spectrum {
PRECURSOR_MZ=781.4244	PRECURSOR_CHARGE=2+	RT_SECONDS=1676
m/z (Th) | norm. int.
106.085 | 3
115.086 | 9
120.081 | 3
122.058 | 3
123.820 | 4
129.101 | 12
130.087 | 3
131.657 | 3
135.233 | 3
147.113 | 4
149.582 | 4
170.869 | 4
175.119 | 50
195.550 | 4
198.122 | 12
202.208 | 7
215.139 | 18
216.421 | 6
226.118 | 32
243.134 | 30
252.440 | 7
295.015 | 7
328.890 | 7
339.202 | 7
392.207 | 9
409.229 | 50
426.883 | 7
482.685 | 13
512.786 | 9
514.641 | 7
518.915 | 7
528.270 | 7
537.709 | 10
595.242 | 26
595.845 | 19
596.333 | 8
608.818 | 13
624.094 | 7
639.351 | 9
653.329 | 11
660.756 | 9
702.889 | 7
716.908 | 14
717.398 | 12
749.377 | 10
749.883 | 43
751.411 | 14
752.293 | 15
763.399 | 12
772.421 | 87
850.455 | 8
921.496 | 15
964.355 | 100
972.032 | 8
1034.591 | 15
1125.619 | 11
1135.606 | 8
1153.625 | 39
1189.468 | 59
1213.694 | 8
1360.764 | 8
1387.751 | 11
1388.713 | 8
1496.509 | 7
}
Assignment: ELERLALQAEPHR, probability 0.99
Modified residues: none | Formula: C67H112N22O21 | Theoretical neutral mass: 1560.8372 Da | Precursor error: -1.9 ppm | Observed mass: 1560.834 Da
Fragment assignments:
* 175.119 = y1
* 215.139 = a2
* 243.134 = b2
* 392.207 = y3-NH3
* 409.229 = y3
* 512.786 = b9²⁺
* 528.270 = b4
* 595.845 = y10²⁺
* 716.908 = y12²⁺
* 772.421 = prec-H2O²⁺
* 850.455 = y7
* 921.496 = y8
* 1034.591 = y9
* 1135.606 = b10-H2O
* 1153.625 = b10
* 1387.751 = b12

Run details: Experimental condition: run type: standard. Peptides were fragmented with HCD. Source: synthetic peptides.